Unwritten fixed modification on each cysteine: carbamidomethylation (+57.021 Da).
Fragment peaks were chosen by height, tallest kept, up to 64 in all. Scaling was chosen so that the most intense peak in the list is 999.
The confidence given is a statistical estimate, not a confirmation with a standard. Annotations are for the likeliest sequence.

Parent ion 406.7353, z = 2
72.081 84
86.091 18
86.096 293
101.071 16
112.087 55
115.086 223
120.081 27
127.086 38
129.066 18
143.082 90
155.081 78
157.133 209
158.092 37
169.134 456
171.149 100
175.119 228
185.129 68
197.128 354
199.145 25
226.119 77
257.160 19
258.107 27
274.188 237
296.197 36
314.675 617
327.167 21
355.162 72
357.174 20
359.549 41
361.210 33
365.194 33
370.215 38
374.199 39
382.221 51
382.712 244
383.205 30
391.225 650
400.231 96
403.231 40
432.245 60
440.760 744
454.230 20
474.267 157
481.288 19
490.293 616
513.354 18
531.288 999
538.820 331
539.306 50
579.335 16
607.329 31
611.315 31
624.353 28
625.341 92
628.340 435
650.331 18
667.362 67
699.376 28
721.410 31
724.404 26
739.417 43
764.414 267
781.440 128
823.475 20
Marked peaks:
72.081  immonium V
86.096  immonium L/I
112.087  immonium R-NH3
157.133  a2
158.092  y1-NH3
175.119  y1
185.129  b2
226.119  internal APG
257.160  y2-NH3
258.107  internal GAE
274.188  y2
314.675  y6^2+
355.162  internal PGAE
357.174  internal GAEV
403.231  y3
454.230  internal PGAEV
474.267  y4
531.288  y5
611.315  y6-NH3
628.340  y6
699.376  y7
Likeliest peptide: LAPGAEVR
Probability: 99%
Elemental formula: C35H61N11O11
Calculated monoisotopic mass: 811.4552 Da
Error: +1.0 ppm
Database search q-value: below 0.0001
Protein: glutamine--tRNA ligase (TGME49_217460, A0A125YXL3)
Residues: 649-656
Species: Toxoplasma gondii
Order not shown by the fragments: none

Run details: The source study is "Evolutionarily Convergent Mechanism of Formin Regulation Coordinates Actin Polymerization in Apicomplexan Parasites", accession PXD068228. Material from Toxoplasma gondii ME49 was analysed. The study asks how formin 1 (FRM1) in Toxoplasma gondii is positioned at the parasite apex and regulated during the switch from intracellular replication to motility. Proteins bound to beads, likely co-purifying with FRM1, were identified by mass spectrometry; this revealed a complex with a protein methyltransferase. The sample: strain: ME49; extract: in-gel tryptic digest. enzyme=trypsin. Acquisition was done on Orbitrap Eclipse.